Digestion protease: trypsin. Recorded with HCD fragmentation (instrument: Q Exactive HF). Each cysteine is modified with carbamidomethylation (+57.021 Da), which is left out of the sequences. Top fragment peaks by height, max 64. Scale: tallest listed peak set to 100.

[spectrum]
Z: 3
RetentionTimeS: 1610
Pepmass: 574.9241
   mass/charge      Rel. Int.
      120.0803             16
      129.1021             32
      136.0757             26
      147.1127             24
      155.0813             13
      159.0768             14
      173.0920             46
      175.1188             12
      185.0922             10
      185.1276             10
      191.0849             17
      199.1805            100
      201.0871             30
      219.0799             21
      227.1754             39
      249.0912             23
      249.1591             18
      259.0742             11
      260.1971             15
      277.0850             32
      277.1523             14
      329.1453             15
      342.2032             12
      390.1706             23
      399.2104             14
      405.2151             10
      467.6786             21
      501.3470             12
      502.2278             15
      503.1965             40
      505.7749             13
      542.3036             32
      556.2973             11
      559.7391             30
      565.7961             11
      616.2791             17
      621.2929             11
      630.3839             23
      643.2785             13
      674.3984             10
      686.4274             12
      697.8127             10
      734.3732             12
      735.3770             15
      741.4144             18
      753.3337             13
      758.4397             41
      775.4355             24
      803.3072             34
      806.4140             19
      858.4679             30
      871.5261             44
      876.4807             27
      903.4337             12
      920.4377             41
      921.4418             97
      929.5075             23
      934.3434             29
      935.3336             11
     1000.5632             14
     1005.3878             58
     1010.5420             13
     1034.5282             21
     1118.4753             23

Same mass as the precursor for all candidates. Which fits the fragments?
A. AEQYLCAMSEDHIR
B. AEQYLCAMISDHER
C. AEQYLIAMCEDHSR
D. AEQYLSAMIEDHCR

Option C, AEQYLIAMCEDHSR.

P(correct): 99%
Assigned peaks: 136.08 [imm Y], 173.09 [a2], 175.12 [y1], 201.09 [b2], 329.15 [b3], 399.21 [y3], 405.22 [internal-QYL], 467.68 [y7^2], 503.20 [y8^2], 559.74 [y9^2], 616.28 [y10^2], 643.28 [y5], 697.81 [y11^2], 753.33 [y12-NH3^2], 803.31 [y6], 903.43 [b8-NH3], 934.34 [y7], 1005.39 [y8], 1118.48 [y9]